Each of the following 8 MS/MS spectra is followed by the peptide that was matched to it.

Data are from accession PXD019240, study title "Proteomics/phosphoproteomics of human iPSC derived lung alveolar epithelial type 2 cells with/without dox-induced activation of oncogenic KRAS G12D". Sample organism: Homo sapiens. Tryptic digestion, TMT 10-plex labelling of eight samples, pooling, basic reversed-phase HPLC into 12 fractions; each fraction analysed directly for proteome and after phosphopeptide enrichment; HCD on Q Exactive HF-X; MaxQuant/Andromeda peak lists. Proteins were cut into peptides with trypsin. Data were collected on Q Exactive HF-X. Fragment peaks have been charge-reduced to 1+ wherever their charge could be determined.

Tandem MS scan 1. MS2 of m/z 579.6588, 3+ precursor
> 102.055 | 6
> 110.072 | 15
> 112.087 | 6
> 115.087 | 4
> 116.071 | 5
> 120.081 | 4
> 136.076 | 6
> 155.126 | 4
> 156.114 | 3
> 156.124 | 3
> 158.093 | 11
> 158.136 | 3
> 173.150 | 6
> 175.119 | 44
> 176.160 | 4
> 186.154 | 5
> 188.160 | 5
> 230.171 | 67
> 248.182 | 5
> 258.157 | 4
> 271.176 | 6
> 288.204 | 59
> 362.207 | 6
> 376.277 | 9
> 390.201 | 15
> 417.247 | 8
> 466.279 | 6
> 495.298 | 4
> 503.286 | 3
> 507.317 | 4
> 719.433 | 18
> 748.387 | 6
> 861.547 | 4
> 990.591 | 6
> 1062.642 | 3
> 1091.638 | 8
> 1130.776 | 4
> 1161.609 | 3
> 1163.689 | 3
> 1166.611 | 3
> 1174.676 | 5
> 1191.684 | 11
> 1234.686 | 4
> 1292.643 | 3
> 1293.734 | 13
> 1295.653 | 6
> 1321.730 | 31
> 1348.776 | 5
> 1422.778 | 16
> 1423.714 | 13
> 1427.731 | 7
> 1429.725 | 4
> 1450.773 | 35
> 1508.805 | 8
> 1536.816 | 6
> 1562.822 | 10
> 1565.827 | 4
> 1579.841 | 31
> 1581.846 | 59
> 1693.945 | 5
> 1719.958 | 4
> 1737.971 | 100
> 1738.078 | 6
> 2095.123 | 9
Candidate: [+229.1629]-C[+57.0215]LK[+229.1629]ETTEEIR - almost certain, 99%
Monoisotopic mass: 1735.9544 Da
Precursor error: +0.1 ppm
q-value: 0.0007
Protein match: Short-chain dehydrogenase/reductase 3 (DHRS3, O75911)
Order not shown by the fragments: K3-E4
Interpreted peaks: y1 at 175.119, y2 at 288.204, y3 at 417.247, y6 at 748.387, y8 at 1234.686, b1 at 390.201, b2 at 503.286, b4^2+ at 495.298, b6 at 1191.684, y1-17 at 158.093, y2-17 at 271.176, a1 at 362.207, a6 at 1163.689, imm(E) at 102.055, imm(R-17) at 112.087, cleaved tag at 230.171

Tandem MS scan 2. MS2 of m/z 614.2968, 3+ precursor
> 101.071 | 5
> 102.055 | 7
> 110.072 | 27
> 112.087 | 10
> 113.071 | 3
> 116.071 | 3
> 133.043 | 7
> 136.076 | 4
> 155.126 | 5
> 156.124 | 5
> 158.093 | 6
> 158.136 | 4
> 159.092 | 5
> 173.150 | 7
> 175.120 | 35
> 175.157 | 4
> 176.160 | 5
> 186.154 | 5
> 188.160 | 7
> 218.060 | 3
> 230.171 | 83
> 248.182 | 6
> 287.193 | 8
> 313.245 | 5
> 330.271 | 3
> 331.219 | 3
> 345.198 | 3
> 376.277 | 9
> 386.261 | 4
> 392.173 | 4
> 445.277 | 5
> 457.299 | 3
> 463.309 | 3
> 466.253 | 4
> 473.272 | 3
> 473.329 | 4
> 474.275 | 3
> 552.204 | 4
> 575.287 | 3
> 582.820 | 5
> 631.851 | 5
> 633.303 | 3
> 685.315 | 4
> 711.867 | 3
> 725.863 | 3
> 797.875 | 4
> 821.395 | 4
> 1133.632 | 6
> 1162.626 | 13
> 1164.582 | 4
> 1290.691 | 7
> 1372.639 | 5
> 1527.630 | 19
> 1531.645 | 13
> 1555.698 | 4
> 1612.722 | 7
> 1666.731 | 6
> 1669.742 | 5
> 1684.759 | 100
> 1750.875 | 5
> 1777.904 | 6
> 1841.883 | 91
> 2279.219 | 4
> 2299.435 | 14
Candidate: [+229.1629]-GWC[+57.0215]GNK[+229.1629]QC[+57.0215]GC[+57.0215]R - highly likely, 90%
Monoisotopic mass: 1839.8697 Da
Precursor error: -0.6 ppm
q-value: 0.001
Order not shown by the fragments: G4-Q7, G9-C10
Interpreted peaks: y1 at 175.120, y3 at 392.173, y4 at 552.204, b1 at 287.193, b2 at 473.272, b3 at 633.303, y1-17 at 158.093, a2 at 445.277, imm(Q) at 101.071, imm(R-17) at 112.087, imm(C(cam)) at 133.043, imm(W) at 159.092, cleaved tag at 230.171

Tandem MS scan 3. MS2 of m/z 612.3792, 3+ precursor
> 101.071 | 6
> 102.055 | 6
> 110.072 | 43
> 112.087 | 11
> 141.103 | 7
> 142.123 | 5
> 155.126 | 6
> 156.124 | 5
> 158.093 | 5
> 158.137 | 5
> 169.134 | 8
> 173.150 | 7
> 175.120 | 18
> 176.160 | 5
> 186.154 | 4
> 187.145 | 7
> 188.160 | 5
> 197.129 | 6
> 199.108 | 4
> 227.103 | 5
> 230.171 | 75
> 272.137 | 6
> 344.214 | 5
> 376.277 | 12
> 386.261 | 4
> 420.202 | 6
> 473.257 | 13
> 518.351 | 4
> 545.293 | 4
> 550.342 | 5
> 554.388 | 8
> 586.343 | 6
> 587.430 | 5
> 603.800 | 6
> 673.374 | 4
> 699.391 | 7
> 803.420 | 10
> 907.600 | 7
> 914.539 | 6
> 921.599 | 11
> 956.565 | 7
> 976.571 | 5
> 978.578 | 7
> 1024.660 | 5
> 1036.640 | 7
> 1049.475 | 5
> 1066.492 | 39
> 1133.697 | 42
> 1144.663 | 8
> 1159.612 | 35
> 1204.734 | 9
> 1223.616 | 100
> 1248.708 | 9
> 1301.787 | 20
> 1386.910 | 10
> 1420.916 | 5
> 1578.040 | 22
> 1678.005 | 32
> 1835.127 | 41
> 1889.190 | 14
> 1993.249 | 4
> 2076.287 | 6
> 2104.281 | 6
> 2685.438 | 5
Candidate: [+229.1629]-K[+229.1629]PDDGK[+229.1629]MK[+229.1629] - highly likely, 90%
Monoisotopic mass: 1834.1158 Da
Precursor error: -0.0 ppm
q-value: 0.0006
Protein match: Lactoylglutathione lyase (GLO1, Q04760)
Order not shown by the fragments: P2-D4, G5-M7
Interpreted peaks: y1 at 376.277, y4 at 921.599, y7 at 1248.708, b1 at 587.430, b4 at 914.539, parent at 1835.127, cleaved tag at 230.171

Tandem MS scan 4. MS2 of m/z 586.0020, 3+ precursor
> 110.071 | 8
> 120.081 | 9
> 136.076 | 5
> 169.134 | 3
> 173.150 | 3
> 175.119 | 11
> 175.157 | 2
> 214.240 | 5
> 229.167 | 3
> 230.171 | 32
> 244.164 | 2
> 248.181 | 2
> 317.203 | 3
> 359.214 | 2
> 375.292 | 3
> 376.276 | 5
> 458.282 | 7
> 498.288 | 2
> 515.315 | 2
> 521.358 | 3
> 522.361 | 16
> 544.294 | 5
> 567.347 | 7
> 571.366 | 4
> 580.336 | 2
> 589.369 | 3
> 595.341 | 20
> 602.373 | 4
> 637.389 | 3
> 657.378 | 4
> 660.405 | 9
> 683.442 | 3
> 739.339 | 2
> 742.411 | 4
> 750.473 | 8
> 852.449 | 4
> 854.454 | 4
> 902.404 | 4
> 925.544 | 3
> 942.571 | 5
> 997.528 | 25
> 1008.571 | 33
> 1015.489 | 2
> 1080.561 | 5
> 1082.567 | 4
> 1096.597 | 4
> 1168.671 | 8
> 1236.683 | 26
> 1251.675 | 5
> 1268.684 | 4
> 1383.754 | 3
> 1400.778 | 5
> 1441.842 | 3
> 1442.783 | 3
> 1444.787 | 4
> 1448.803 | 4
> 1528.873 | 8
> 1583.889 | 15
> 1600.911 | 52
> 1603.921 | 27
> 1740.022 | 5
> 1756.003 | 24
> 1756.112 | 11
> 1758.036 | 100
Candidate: [+229.1629]-REPVGNDVATILSR - highly likely, 90%
Monoisotopic mass: 1754.9842 Da
Precursor error: -0.0 ppm
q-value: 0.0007
Protein match: Actin-binding protein WASF3 (WASF3, Q9UPY6)
Order not shown by the fragments: R1-E2, P3-D7, I11-S13
Interpreted peaks: y1 at 175.119, y5 at 589.369, y6 at 660.405, b2 at 515.315, b7 at 997.528, b8 at 1096.597, b10 at 1268.684, b2-17 at 498.288, b3-17 at 595.341, parent at 1756.003, cleaved tag at 230.171

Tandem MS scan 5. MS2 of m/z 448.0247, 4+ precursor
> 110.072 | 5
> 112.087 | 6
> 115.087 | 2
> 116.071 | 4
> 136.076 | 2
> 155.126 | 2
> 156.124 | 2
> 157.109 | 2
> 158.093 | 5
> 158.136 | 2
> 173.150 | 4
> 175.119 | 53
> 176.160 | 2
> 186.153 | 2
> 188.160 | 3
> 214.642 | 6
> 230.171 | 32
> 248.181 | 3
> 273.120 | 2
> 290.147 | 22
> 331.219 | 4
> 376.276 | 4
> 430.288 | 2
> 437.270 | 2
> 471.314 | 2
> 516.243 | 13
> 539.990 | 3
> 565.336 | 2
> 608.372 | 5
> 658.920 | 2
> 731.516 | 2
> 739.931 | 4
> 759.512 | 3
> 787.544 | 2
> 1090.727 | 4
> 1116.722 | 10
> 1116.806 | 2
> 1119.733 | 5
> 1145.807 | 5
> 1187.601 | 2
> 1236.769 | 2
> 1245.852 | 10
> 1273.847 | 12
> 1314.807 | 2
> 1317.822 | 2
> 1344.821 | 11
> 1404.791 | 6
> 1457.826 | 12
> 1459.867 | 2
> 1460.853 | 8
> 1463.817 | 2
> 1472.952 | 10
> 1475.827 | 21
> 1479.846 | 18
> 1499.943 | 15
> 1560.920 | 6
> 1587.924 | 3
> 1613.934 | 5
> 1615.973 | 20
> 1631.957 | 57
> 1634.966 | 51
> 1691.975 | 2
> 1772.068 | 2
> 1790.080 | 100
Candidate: [+229.1629]-TVK[+229.1629]K[+229.1629]EPEDR - almost certain, 99%
Monoisotopic mass: 1788.0714 Da
Precursor error: -0.9 ppm
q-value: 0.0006
Protein match: Cyclin-L1 (CCNL1, Q9UK58)
Order not shown by the fragments: K4-E5, P6-E7
Interpreted peaks: y1 at 175.119, y2 at 290.147, y4 at 516.243, b1 at 331.219, b2 at 430.288, b3 at 787.544, b5 at 1273.847, b7 at 1499.943, y1-18 at 157.109, y1-17 at 158.093, y2-17 at 273.120, a5 at 1245.852, imm(R-17) at 112.087, cleaved tag at 230.171

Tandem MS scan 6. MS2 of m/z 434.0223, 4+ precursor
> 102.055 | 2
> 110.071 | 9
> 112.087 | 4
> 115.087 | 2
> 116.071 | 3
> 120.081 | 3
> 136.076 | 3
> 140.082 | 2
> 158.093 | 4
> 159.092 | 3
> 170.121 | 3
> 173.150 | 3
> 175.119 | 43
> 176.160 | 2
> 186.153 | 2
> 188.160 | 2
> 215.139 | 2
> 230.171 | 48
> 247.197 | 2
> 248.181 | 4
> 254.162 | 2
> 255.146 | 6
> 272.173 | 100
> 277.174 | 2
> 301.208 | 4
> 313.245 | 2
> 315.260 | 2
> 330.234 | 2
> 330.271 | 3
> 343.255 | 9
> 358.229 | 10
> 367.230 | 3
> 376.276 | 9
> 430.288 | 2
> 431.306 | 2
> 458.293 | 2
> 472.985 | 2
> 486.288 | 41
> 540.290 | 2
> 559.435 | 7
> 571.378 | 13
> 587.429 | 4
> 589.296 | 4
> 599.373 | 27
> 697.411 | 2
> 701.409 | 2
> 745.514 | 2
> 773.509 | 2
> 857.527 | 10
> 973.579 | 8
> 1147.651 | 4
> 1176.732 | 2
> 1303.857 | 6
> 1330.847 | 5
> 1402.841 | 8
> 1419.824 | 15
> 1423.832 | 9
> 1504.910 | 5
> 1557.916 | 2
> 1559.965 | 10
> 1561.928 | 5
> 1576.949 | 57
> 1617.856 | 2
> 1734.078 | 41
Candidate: [+229.1629]-K[+229.1629]WAEK[+229.1629]LDR - highly likely, 90%
Monoisotopic mass: 1732.0604 Da
Precursor error: -0.2 ppm
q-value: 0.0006
Protein match: Prolyl 4-hydroxylase subunit alpha-1 (P4HA1, P13674)
Order not shown by the fragments: A3-K5, L6-D7
Interpreted peaks: y1 at 175.119, b1 at 587.429, b2 at 773.509, b5 at 1330.847, y1-17 at 158.093, a1 at 559.435, a2 at 745.514, imm(E) at 102.055, imm(R-17) at 112.087, imm(W) at 159.092, cleaved tag at 230.171

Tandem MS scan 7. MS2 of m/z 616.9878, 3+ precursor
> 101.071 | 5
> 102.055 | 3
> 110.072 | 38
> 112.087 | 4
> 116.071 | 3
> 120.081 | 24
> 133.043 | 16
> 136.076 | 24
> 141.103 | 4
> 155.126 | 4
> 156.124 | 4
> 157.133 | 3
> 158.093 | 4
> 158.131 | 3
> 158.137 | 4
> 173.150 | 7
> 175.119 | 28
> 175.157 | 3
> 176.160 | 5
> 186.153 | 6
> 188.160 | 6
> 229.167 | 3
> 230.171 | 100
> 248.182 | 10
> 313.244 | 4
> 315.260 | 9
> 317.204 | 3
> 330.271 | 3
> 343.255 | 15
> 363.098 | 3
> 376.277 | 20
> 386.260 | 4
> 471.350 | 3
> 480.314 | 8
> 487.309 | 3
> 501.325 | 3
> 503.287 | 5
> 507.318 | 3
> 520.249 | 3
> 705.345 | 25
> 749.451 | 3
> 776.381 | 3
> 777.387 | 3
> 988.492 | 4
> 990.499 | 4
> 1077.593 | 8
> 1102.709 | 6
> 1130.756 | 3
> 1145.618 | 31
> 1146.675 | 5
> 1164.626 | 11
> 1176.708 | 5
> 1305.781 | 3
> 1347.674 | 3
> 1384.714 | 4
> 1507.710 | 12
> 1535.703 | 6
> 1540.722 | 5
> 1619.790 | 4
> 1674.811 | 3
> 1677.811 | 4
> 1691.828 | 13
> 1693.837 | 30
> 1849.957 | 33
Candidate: [+229.1629]-LC[+57.0215]SDAC[+57.0215]FSK[+229.1629]FR - almost certain, 99%
Monoisotopic mass: 1847.9428 Da
Precursor error: -0.7 ppm
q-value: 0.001
Protein match: Zinc finger MYM-type protein 4 (ZMYM4, Q5VZL5)
Order not shown by the fragments: S3-D4, C6-F10
Interpreted peaks: y1 at 175.119, b1 at 343.255, b2 at 503.287, b4 at 705.345, b5 at 776.381, y1-17 at 158.093, y4-17 at 749.451, a1 at 315.260, imm(R-17) at 112.087, imm(F) at 120.081, imm(C(cam)) at 133.043, cleaved tag at 230.171

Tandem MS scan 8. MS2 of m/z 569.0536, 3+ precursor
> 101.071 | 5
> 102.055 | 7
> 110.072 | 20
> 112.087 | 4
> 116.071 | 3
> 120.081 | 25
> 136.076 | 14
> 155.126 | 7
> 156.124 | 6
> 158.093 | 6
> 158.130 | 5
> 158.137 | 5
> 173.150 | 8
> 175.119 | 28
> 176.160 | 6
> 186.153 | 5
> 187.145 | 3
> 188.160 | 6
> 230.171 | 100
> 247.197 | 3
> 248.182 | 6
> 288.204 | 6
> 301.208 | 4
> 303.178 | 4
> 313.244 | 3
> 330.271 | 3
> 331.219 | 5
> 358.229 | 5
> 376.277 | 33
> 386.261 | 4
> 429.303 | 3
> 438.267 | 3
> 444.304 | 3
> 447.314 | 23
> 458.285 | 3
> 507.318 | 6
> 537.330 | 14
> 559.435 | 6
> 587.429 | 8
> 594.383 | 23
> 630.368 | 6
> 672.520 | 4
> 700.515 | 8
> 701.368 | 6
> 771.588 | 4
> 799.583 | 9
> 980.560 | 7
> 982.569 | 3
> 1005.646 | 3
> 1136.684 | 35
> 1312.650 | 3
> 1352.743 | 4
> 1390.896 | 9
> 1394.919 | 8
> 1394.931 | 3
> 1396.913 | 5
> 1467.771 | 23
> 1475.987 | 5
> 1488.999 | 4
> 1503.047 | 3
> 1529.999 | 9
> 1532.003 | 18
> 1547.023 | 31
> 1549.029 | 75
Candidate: [+229.1629]-K[+229.1629]LVIK[+229.1629]NFR - highly likely, 90%
Monoisotopic mass: 1704.1383 Da
Precursor error: +0.4 ppm
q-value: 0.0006
Protein match: Cullin-4A (CUL4A, Q13619)
Order not shown by the fragments: I4-F7
Interpreted peaks: y1 at 175.119, y6 at 1005.646, b1 at 587.429, b2 at 700.515, b3 at 799.583, y1-17 at 158.093, a1 at 559.435, a2 at 672.520, a3 at 771.588, imm(R-17) at 112.087, imm(F) at 120.081, cleaved tag at 230.171